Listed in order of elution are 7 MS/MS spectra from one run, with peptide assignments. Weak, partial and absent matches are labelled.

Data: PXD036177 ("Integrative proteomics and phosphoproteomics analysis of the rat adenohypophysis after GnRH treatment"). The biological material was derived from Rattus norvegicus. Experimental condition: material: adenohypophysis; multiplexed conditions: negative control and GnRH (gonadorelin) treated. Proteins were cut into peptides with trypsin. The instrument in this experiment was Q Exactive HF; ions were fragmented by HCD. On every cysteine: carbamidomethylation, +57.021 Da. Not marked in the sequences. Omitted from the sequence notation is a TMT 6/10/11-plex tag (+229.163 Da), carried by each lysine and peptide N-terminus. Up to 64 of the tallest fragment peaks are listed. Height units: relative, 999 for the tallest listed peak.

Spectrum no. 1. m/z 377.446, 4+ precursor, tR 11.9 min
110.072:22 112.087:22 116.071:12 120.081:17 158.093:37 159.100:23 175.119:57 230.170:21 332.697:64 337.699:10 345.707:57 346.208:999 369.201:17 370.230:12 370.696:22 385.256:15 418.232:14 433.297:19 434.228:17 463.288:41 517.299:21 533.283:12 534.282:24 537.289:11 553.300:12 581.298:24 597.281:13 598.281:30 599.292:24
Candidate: CANHHCIPLR
Certainty: 60%
Other candidates: none of these, 40%
Measured neutral mass: 1505.755 Da
Peak identities: y1+ (175.119) | y3+ (385.256) | y1-NH3+ (158.093) | immonium H (110.072) | immonium R-NH3 (112.087) | whole tag (230.170)

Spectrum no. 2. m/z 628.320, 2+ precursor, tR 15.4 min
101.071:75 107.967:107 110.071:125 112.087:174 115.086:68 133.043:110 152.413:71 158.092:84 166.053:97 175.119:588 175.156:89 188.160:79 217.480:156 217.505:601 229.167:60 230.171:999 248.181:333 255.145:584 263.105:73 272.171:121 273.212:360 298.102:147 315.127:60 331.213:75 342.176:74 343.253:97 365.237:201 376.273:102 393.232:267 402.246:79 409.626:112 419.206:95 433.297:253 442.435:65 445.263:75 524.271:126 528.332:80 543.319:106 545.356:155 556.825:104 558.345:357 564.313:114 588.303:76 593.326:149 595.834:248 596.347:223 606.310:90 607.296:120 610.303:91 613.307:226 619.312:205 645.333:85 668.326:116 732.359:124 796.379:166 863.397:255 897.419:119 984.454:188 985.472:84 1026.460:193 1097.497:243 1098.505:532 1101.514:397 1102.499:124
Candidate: YMSGQTSPR
Certainty: 99%
Explained intensity: 39%
Measured neutral mass: 1254.625 Da
Order not fixed by the main ion series: none
Peak identities: y1+ (175.119) | y2+ (272.171) | y5+ (588.303) | y6+ (645.333) | y7+ (732.359) | y8+ (863.397) | b1+ (393.232) | b2+ (524.271) | b4+ (668.326) | b5+ (796.379) | b6+ (897.419) | b7+ (984.454) | y1-NH3+ (158.092) | y2-NH3+ (255.145) | y3-NH3+ (342.176) | a1+ (365.237) | precursor-H2O++ (619.312) | immonium Q (101.071) | immonium R-NH3 (112.087) | whole tag (230.171)

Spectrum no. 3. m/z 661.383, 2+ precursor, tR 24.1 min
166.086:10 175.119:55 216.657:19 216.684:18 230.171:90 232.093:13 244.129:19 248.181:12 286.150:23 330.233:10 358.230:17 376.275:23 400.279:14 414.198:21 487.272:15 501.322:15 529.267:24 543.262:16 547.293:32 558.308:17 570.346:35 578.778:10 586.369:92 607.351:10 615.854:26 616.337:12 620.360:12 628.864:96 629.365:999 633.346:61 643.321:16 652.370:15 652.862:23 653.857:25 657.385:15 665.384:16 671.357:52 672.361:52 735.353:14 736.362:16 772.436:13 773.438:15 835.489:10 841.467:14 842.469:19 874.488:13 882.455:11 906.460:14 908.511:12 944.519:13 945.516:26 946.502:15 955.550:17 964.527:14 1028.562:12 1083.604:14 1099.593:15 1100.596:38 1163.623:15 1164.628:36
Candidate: QEAVSMAK
Certainty: 90%
Explained intensity: 11%
Measured neutral mass: 1320.751 Da
Order not fixed by the main ion series: S5-A7
Peak identities: y1+ (376.275) | y4+ (665.384) | y6+ (835.489) | y7+ (964.527) | b1+ (358.230) | b2+ (487.272) | b3+ (558.308) | b4+ (657.385) | a1+ (330.233) | precursor-H2O++ (652.370) | precursor-NH3++ (652.862) | whole tag (230.171)

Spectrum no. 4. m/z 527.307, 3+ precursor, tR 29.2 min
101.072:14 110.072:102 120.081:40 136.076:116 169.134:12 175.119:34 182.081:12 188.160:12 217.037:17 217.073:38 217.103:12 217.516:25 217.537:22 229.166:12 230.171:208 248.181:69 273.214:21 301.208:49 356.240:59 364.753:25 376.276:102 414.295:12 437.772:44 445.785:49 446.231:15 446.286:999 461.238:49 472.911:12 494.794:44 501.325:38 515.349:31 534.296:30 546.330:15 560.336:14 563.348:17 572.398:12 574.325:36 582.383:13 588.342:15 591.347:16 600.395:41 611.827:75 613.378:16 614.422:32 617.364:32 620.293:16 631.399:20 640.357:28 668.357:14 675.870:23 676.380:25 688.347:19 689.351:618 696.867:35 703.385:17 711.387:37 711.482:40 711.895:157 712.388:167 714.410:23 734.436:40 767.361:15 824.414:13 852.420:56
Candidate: ACLDYPVRK
Certainty: 99%
Explained intensity: 64%
Measured neutral mass: 1578.899 Da
Order not fixed by the main ion series: P6-R8
Peak identities: y1+ (376.276) | y4++ (364.753) | y5++ (446.286) | y7++ (560.336) | y8++ (640.357) | b1+ (301.208) | b2+ (461.238) | b3+ (574.325) | b4+ (689.351) | b5+ (852.420) | y2-NH3+ (515.349) | y3-NH3+ (614.422) | y4-NH3++ (356.240) | y5-NH3++ (437.772) | y6-H2O++ (494.794) | a1+ (273.214) | a3+ (546.330) | a5+ (824.414) | immonium Y (136.076) | whole tag (230.171)

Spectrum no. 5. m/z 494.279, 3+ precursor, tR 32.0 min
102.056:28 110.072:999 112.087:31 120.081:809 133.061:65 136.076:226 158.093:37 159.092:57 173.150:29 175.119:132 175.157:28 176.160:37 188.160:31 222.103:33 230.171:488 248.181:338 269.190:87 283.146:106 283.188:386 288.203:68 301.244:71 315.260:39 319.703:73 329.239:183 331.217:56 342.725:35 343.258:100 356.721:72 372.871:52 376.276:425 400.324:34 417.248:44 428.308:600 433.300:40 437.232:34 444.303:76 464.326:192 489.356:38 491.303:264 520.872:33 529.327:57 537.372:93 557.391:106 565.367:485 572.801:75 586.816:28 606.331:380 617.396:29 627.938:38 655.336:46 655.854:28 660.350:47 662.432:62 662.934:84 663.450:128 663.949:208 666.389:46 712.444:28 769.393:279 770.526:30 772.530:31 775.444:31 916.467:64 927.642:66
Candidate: VVHFYDDK
Certainty: 99%
Explained intensity: 65%
Measured neutral mass: 1479.815 Da
Order not fixed by the main ion series: none
Peak identities: y1+ (376.276) | y2+ (491.303) | y3+ (606.331) | y4+ (769.393) | y5+ (916.467) | b1+ (329.239) | b2+ (428.308) | b3+ (565.367) | b3++ (283.188) | b4++ (356.721) | a1+ (301.244) | a3+ (537.372) | immonium H (110.072) | immonium F (120.081) | immonium Y (136.076) | whole tag (230.171)

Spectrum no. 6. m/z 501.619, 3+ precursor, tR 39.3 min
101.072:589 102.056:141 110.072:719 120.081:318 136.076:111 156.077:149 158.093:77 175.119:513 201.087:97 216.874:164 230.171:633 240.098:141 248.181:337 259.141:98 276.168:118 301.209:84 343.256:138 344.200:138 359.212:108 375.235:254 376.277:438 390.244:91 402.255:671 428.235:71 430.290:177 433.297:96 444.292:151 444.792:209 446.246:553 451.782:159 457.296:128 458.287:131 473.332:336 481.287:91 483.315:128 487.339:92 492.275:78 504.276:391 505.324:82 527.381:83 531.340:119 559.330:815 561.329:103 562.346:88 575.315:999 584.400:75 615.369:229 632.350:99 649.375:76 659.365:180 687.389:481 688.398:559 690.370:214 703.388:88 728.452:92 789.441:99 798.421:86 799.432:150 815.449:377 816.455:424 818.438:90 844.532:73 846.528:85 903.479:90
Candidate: ESLQQLAEVTR
Certainty: 99%
Explained intensity: 52%
Measured neutral mass: 1501.835 Da
Order not fixed by the main ion series: none
Peak identities: y1+ (175.119) | y2+ (276.168) | y3+ (375.235) | y4+ (504.276) | y5+ (575.315) | y6+ (688.398) | y7+ (816.455) | b1+ (359.212) | b2+ (446.246) | b3+ (559.330) | b4+ (687.389) | b5+ (815.449) | y1-NH3+ (158.093) | y2-NH3+ (259.141) | y7-NH3+ (799.432) | b2-H2O+ (428.235) | b5-NH3+ (798.421) | a3+ (531.340) | AE internal (201.087) | immonium Q (101.072) | immonium E (102.056) | whole tag (230.171)

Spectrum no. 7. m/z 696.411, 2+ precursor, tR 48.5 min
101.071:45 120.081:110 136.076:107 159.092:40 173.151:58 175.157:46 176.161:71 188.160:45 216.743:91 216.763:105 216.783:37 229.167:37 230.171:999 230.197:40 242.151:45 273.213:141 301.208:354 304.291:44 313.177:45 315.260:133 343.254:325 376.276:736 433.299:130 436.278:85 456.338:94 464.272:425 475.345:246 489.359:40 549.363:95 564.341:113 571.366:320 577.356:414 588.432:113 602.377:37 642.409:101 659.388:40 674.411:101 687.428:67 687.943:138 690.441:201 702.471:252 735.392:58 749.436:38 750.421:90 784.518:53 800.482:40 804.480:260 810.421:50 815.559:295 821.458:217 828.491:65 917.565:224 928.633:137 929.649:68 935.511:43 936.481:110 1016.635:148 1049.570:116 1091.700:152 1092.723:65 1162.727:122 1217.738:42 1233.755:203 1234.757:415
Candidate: LIDAWMGK
Certainty: 99%
Explained intensity: 37%
Measured neutral mass: 1390.807 Da
Order not fixed by the main ion series: none
Peak identities: y1+ (376.276) | y2+ (433.299) | y3+ (564.341) | y4+ (750.421) | y5+ (821.458) | y6+ (936.481) | y7+ (1049.570) | b1+ (343.254) | b2+ (456.338) | b3+ (571.366) | b4+ (642.409) | b5+ (828.491) | a1+ (315.260) | immonium W (159.092) | whole tag (230.171)
Probably mixed in: AYILNLVK, 2+, precursor 696.46. Ions: b2+ (464.272) | y2+ (475.345) | b3+ (577.356) | y3+ (588.432) | b4+ (690.441) | y4+ (702.471) | b5+ (804.480) | y5+ (815.559) | b6+ (917.565) | b7+ (1016.635) | y7+ (1091.700)